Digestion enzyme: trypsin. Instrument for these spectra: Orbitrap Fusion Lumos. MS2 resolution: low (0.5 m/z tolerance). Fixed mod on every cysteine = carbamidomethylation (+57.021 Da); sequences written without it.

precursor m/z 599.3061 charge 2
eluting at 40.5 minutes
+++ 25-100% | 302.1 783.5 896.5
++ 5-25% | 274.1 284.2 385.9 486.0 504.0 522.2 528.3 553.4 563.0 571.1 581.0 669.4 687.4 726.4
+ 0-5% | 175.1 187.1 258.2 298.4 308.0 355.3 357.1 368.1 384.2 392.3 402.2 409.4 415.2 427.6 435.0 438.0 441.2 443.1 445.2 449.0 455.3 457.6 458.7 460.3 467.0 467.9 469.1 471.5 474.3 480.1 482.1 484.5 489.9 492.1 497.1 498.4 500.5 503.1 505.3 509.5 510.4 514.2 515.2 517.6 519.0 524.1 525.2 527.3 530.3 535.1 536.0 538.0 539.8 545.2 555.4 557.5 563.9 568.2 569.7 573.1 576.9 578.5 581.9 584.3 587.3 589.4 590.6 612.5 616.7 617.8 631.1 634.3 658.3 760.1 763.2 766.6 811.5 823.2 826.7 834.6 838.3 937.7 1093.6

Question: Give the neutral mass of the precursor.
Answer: Using (m/z − 1.00728) × 2, the mass is 1196.598 Da.

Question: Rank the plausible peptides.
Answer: DWLGGFLYAR (prob. 99%)

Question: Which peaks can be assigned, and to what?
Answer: 175.1: y1; 522.2: y4; 669.4: y5; 726.4: y6; 783.5: y7; 896.5: y8; 302.1: b2; 415.2: b3; 505.3: y4-NH3; 284.2: b2-H2O; 658.3: b6-H2O; 274.1: a2

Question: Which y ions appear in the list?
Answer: y1, y4, y5, y6, y7 and y8.

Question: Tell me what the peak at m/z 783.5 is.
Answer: The ion y7 gives the peak at m/z 783.5; it corresponds to the last 7 residues (GGFLYAR), charge 1+.

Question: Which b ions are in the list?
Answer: b2 and b3.